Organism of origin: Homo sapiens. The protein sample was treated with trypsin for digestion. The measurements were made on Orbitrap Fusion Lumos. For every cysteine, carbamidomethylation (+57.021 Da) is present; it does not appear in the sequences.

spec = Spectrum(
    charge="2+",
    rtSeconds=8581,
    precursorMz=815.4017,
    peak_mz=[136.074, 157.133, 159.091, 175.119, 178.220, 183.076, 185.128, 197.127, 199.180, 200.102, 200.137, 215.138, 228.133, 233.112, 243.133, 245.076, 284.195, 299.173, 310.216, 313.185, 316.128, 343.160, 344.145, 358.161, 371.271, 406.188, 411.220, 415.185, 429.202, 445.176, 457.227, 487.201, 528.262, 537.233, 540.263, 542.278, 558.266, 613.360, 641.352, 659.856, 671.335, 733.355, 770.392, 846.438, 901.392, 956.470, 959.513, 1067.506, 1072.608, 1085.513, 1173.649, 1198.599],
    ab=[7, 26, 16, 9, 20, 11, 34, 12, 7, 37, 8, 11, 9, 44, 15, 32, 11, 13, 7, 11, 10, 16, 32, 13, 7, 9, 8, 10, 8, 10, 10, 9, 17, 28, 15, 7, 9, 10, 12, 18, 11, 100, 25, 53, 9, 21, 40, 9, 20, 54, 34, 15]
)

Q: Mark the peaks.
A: {"y2": 233.112, "b2": 185.128, "b3": 284.195, "b5": 528.262, "b6": 641.352, "b7": 770.392, "b8": 956.470, "b9": 1085.513, "b10": 1198.599, "y3-H2O": 343.160, "y3-NH3": 344.145, "y4-NH3": 415.185, "b9-H2O": 1067.506, "a2": 157.133, "internal AQV": 299.173, "internal IAQ": 313.185, "internal DEL": 358.161, "internal LVDE": 457.227, "internal DELE": 487.201, "imm. W": 159.091}

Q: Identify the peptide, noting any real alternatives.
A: ALVDELEWEIAQVD
Match probability: 0.99

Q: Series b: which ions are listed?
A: b2, b3, b5, b6, b7, b8, b9 and b10.

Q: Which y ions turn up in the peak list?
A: y2.